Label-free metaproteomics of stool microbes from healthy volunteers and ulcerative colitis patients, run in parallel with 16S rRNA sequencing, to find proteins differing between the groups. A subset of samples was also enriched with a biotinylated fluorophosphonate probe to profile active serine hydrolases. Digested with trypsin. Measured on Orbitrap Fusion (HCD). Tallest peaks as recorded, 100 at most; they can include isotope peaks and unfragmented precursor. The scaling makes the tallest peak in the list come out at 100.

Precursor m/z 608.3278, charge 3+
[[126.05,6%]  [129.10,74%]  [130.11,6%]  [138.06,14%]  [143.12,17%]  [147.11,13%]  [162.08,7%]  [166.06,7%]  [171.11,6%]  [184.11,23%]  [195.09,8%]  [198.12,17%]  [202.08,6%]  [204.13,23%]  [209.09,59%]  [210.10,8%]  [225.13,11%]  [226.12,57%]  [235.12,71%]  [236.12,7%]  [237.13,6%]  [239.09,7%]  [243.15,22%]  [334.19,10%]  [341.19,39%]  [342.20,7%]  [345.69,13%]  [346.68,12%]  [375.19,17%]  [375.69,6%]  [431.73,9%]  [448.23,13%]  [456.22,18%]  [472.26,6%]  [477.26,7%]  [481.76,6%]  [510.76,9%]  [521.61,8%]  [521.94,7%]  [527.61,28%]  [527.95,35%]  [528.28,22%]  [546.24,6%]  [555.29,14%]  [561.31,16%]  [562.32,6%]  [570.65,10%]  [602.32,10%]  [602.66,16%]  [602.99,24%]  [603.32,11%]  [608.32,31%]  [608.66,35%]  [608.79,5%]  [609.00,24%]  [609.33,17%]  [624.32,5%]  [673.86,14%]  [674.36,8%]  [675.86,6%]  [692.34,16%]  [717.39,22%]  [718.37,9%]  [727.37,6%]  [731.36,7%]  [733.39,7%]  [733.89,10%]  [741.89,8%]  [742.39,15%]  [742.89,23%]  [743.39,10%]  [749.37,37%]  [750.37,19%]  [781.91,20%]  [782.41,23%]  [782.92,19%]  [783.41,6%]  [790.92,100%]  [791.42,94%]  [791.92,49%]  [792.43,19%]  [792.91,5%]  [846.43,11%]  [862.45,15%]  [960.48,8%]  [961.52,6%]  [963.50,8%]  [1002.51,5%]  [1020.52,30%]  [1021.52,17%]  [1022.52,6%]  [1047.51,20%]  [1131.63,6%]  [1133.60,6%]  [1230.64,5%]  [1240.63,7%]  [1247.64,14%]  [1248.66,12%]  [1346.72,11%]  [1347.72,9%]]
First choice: not identified
Precursor neutral mass: 1821.962 Da